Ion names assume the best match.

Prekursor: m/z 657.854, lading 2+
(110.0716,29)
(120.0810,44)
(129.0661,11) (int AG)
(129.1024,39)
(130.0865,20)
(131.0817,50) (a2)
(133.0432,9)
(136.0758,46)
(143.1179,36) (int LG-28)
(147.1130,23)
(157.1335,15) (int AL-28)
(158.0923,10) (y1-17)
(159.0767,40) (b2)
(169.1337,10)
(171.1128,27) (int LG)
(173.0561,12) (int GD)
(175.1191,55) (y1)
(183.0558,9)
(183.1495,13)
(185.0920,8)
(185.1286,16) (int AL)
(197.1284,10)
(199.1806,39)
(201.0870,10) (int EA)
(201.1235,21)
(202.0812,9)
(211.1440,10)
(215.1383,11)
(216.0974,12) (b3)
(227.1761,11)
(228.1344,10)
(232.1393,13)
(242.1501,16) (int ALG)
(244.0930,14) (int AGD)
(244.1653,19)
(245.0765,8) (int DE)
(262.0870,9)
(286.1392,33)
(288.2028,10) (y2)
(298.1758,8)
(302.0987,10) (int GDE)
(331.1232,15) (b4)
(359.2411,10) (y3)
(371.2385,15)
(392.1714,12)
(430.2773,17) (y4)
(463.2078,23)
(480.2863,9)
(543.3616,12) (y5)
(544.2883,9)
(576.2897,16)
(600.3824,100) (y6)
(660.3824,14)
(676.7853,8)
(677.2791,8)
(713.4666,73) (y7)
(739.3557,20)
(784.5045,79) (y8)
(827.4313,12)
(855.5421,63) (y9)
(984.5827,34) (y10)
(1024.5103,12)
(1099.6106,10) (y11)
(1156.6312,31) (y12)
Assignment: SAGDEAALGLAALR 0.99
Mods: none | Calculated mass: 1313.6939 Da | Explained intensity: 56% | Cleavages seen: 12 of 13 | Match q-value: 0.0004 | Observed mass: 1313.693 Da | Residues whose order the peaks leave open: S1-A2

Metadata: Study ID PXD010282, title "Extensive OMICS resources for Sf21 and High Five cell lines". The study covers Spodoptera frugiperda and Trichoplusia ni. Sample details: strain: Sf21; material: cells; extract: tryptic peptides, high pH reversed-phase prefractionated; method: MaxQuant Andromeda peak list, HCD FTMS. Digestion of the proteins employed trypsin. These are deconvoluted peaks, so an ion of higher charge, the precursor included, can appear at its 1+ m/z.